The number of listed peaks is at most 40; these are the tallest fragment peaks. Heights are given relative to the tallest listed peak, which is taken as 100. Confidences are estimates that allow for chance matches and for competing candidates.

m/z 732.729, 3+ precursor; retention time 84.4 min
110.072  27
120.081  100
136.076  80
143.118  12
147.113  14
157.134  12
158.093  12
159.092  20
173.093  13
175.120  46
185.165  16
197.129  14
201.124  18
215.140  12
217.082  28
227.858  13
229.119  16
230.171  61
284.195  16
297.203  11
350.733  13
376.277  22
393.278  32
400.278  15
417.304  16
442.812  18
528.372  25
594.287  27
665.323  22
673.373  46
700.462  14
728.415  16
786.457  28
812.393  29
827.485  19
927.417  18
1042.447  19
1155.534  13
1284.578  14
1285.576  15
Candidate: GLK[+229.1629]TALVELDDFASGTSSR - firm, 99%
PTMs: a TMT 6/10/11-plex tag on K3 | Chemical formula: C92[13C]4H159N24[15N]O33 | Protein's organism: Drosophila melanogaster | Observed mass: 2195.165 Da
Marked peaks: imm. F 120.081, a2 143.118, y1-NH3 158.093, y1 175.120, cleaved tag 230.171, int(ALV) 284.195, b5++ 350.733, b3 528.372, y6 594.287, y7 665.323, b5 700.462, y8 812.393, y9 927.417, y10 1042.447, y11 1155.534, y12 1284.578, y12 iso1 1285.576

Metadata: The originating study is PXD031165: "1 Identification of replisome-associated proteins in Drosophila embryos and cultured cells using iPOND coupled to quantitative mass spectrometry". Organism: Drosophila melanogaster. Sample details: extract: iPOND streptavidin pull-down of EdU-labelled nascent chromatin; multiplexed conditions: EdU pulse and thymidine chase replicates. The peptides come from proteins digested with trypsin. Fragmentation = HCD.